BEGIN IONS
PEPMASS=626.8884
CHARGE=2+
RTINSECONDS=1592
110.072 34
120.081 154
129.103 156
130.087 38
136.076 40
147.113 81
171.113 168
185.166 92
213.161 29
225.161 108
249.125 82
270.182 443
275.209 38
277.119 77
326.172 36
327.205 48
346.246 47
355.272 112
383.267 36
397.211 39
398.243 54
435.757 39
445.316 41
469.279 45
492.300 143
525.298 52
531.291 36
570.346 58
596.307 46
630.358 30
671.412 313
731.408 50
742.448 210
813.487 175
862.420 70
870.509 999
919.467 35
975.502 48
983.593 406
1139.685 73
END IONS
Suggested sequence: IGVIGAAPEVAKK
Probability: 99%
Next best: none in contention
Chemical formula: C57H101N15O16 | Monoisotopic mass: 1251.7551 Da | Cleavages seen: 11 of 12 | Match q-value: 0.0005 | Precursor neutral mass: 1251.762 Da | Specificity: one end was not made by the enzyme
Peak identities: 870.509 y9; 270.182 b3; 983.593 y10; 671.412 y6; 742.448 y7; 813.487 y8; 171.113 b2; 129.103 y1-H2O; 492.300 y10 2+; 355.272 a4; 185.166 int VI-CO; 147.113 y1; 1139.685 y12; 570.346 y12 2+; 398.243 y8-H2O 2+; 327.205 y6-H2O 2+; 346.246 y3; 445.316 y4; 397.211 int APEV; 435.757 y9 2+; 130.087 y1-NH3; 275.209 y2; 326.172 int PEV; 383.267 b4; 213.161 int VI

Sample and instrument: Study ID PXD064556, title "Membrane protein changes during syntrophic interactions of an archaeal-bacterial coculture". Species listed for the study: Nitratidesulfovibrio vulgaris str. Hildenborough and Methanococcus maripaludis S2. Conditions of this sample: material: whole cells; medium: CCMA medium, anaerobic, 37 °C; time: stationary phase. Digestion enzyme: trypsin. These are HCD spectra acquired on Orbitrap Exploris 480.